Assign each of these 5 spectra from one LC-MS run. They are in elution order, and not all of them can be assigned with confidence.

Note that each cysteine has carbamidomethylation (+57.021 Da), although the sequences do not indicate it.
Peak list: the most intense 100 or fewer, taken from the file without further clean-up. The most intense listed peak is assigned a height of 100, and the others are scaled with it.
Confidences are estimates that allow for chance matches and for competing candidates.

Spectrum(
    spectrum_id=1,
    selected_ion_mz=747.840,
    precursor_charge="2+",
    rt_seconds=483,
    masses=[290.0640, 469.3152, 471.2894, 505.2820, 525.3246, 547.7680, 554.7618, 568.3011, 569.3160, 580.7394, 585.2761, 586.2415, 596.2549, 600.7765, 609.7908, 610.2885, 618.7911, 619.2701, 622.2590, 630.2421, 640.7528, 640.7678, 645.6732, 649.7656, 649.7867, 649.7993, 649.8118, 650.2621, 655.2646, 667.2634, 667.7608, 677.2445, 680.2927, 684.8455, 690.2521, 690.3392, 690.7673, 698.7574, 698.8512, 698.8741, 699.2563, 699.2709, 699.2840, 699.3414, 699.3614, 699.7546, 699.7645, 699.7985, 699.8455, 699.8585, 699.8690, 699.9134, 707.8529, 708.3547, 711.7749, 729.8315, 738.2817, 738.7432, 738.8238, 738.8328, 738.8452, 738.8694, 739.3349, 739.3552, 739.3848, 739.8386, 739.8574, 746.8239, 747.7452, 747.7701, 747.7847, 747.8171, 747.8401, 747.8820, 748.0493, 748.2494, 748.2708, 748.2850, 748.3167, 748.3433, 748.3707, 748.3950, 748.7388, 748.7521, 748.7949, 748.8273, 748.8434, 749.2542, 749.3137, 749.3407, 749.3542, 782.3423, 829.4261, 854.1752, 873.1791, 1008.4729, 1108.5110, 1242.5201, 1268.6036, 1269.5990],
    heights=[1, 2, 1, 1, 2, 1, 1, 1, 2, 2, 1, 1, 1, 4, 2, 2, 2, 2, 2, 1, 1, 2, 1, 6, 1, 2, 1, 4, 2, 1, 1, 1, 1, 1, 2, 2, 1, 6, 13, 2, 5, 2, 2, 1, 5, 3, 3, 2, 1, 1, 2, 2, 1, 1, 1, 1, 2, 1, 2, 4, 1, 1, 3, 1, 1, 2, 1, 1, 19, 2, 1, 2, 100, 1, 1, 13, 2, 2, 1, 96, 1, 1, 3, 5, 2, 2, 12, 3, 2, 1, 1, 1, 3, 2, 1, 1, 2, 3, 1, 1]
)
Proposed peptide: RPSASS(+79.97)PNNNTAAK, probability 0.70; alternatively RPSAS(+79.97)SPNNNTAAK, probability 0.20
Organism: Homo sapiens | Precursor neutral mass: 1493.665 Da
Assigned peaks, taking the likeliest candidate:
829.4261,y8
1108.5110,b11-H3PO4
554.7618,b11-H3PO4²⁺
698.8512,p-H3PO4²⁺
738.8328,p-H2O²⁺
747.8401,p²⁺
739.3349,p-H2O²⁺ 13C
739.8386,p-H2O²⁺ 13C2

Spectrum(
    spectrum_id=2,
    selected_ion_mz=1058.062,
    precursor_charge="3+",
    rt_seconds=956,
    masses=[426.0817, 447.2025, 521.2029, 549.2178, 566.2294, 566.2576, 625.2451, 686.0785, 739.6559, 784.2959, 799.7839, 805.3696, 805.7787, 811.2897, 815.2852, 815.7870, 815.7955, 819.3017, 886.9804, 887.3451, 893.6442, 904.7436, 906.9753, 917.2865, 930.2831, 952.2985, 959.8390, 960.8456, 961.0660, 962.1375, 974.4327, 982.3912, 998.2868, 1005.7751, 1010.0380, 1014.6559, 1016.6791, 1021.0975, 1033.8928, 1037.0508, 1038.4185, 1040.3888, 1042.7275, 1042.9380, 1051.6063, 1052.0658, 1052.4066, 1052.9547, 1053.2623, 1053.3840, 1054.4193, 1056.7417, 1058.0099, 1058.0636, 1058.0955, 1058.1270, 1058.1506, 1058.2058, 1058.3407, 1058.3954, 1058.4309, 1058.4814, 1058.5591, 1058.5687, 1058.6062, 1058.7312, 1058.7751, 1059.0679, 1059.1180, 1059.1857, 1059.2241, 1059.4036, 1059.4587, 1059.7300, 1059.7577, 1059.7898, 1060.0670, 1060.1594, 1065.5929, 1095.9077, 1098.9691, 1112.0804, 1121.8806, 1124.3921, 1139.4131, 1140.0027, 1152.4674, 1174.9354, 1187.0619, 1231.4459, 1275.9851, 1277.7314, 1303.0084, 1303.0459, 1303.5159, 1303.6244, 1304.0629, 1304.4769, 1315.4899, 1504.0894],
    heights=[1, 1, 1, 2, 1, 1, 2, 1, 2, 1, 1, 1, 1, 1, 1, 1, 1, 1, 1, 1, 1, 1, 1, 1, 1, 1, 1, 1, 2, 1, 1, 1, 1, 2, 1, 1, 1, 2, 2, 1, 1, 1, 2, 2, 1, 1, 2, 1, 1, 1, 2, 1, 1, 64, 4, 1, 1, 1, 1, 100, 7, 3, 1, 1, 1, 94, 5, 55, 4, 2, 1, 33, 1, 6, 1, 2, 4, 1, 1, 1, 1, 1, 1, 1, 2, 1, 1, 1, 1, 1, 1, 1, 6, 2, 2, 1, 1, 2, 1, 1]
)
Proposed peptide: SGGNSYGSGGASYNPGSHGGY(+79.97)GGGSGGGSSY(+79.97)QGK, probability 0.10; alternatively SGGNSYGSGGASY(+79.97)NPGSHGGY(+79.97)GGGSGGGSSYQGK, probability 0.10; alternatively SGGNSYGSGGASY(+79.97)NPGSHGGYGGGSGGGSSY(+79.97)QGK, probability 0.05
Precursor neutral mass: 3171.164 Da
Assigned peaks, taking the likeliest candidate:
1095.9077,y22²⁺
1139.4131,y23²⁺
1174.9354,y24²⁺
566.2294,b6
982.3912,b12
1052.0658,p-H2O³⁺
1058.0636,p³⁺
1052.4066,p-H2O³⁺ 13C

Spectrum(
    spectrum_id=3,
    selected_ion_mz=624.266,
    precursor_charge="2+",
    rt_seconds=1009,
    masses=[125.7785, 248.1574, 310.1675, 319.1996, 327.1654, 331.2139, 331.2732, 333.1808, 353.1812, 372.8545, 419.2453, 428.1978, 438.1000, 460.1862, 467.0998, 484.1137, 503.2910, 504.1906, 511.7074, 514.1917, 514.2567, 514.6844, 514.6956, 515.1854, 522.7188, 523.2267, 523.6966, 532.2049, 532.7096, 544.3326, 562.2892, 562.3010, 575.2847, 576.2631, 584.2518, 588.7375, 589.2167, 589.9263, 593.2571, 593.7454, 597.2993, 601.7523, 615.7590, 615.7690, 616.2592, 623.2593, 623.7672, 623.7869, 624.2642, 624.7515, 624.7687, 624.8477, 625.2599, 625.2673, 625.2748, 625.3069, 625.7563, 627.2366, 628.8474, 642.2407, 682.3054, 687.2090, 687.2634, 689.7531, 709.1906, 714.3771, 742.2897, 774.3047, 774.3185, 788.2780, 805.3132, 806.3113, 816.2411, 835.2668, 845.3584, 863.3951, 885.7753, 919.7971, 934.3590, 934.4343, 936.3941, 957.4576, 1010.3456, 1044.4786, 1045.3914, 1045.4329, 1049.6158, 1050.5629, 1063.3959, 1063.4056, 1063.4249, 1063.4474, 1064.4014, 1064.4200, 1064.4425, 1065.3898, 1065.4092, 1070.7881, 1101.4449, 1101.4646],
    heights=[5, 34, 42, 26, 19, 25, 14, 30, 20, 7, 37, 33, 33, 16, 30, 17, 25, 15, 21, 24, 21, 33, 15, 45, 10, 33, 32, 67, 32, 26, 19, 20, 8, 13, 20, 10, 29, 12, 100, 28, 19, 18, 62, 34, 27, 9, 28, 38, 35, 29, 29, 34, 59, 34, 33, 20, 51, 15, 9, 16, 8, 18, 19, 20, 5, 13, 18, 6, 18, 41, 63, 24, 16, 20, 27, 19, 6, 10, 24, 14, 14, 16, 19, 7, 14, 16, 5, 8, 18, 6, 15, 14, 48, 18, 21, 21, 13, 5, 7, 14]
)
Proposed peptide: ALEEY(+79.97)ENATK, probability 0.99
Cleavages seen: 7 of 9 | Organism: Homo sapiens | Precursor neutral mass: 1246.517 Da
Assigned peaks:
248.1574,y2
319.1996,y3
562.2892,y5
805.3132,y6
934.3590,y7
1063.3959,y8
532.2049,y8²⁺
588.7375,y9²⁺
788.2780,y6-NH3
1045.3914,y8-H2O
523.6966,y8-NH3²⁺
575.2847,p-H3PO4²⁺
615.7590,p-NH3²⁺
624.2642,p²⁺
532.7096,y8²⁺ 13C
616.2592,p-NH3²⁺ 13C
624.7687,p²⁺ 13C
625.2673,p²⁺ 13C2
806.3113,y6 13C

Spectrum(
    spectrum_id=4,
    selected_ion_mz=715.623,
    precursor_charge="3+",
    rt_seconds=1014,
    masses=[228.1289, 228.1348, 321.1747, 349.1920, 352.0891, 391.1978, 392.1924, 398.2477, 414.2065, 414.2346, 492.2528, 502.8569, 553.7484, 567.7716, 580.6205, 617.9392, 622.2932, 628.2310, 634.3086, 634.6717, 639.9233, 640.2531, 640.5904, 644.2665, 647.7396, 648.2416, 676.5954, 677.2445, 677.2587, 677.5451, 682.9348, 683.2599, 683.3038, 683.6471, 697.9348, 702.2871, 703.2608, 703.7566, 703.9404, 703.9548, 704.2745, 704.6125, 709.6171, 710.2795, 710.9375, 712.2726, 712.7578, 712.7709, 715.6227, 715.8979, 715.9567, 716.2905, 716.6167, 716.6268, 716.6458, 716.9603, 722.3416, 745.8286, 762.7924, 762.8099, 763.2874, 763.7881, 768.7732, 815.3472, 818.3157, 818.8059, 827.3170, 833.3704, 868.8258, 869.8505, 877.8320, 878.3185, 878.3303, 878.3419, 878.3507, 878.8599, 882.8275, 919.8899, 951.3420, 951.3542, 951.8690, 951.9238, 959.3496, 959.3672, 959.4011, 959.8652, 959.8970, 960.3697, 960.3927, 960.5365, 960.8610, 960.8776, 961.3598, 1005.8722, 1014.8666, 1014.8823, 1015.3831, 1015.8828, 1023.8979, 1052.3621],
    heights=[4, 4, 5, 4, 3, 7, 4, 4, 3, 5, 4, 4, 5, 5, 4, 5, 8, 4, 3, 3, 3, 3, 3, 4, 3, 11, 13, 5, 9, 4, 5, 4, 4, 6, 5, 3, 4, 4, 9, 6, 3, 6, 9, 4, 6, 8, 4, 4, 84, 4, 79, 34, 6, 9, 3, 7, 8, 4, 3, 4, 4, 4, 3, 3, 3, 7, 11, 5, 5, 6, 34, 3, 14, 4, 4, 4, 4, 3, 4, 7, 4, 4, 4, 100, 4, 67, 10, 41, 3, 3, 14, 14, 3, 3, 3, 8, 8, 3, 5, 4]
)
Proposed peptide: VQYTETEPY(+79.97)HNY(+79.97)RER, probability 0.99
Cleavages seen: 6 of 14 | Organism: Homo sapiens | Precursor neutral mass: 2143.847 Da
Assigned peaks:
647.7396,y8²⁺
712.2726,y9²⁺
762.7924,y10²⁺
827.3170,y11²⁺
877.8320,y12²⁺
959.3672,y13²⁺
228.1348,b2
391.1978,b3
492.2528,b4
722.3416,b6
703.2608,y9-H2O²⁺
818.3157,y11-H2O²⁺
818.8059,y11-NH3²⁺
868.8258,y12-H2O²⁺
1014.8823,y14-NH3²⁺
833.3704,b7-H2O
709.6171,p-H2O³⁺
715.6227,p³⁺
703.7566,y9-H2O²⁺ 13C
712.7709,y9²⁺ 13C
715.9567,p³⁺ 13C
716.2905,p³⁺ 13C2
716.6268,p³⁺ 13C3
763.2874,y10²⁺ 13C
763.7881,y10²⁺ 13C2
878.3303,y12²⁺ 13C
959.8652,y13²⁺ 13C
960.3697,y13²⁺ 13C2
1015.3831,y14-NH3²⁺ 13C
1015.8828,y14-NH3²⁺ 13C2

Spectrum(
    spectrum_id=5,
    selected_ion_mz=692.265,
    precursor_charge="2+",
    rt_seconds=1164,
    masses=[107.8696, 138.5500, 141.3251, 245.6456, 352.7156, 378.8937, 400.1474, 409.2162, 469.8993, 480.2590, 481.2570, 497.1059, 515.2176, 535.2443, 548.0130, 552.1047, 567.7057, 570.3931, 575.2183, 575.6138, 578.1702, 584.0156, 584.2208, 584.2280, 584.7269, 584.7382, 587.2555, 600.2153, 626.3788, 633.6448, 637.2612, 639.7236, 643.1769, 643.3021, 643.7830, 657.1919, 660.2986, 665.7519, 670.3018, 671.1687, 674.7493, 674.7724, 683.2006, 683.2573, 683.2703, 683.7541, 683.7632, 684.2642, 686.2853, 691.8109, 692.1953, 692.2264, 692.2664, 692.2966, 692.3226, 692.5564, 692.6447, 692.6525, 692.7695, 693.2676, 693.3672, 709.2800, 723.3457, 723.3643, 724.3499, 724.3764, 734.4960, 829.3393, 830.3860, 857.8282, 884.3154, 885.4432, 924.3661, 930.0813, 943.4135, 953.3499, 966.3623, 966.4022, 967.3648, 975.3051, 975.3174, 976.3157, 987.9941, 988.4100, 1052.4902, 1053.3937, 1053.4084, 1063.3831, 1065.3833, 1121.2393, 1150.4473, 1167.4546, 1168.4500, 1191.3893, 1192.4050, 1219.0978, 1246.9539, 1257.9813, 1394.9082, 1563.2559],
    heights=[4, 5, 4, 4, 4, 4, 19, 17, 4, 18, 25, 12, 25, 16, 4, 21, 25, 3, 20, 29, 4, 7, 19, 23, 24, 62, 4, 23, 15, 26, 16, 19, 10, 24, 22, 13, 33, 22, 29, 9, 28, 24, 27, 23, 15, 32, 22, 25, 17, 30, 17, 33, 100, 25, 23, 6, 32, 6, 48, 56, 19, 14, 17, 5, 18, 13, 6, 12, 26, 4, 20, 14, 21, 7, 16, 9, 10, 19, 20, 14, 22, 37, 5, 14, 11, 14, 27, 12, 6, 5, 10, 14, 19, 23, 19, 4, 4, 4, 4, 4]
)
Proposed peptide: SENSY(+79.97)QDAFSR, probability 0.99
Cleavages seen: 6 of 10 | Organism: Homo sapiens | Precursor neutral mass: 1382.515 Da
Assigned peaks:
409.2162,y3
480.2590,y4
723.3457,y6
966.3623,y7
1053.4084,y8
1167.4546,y9
584.2280,y9²⁺
975.3051,b8
575.2183,y9-H2O²⁺
400.1474,b4-H2O
643.1769,b5-H2O
1191.3893,b10-H2O
683.2573,p-H2O²⁺
683.7541,p-NH3²⁺
692.2664,p²⁺
584.7269,y9²⁺ 13C
683.7632,p-H2O²⁺ 13C
684.2642,p-H2O²⁺ 13C2
1168.4500,y9 13C

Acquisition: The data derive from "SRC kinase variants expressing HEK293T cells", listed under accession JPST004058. Taxonomy: Homo sapiens. Experimental condition: strain: HEK293T; material: cell lysate; extract: TiO2 phosphopeptide enrichment. Proteolysis: trypsin.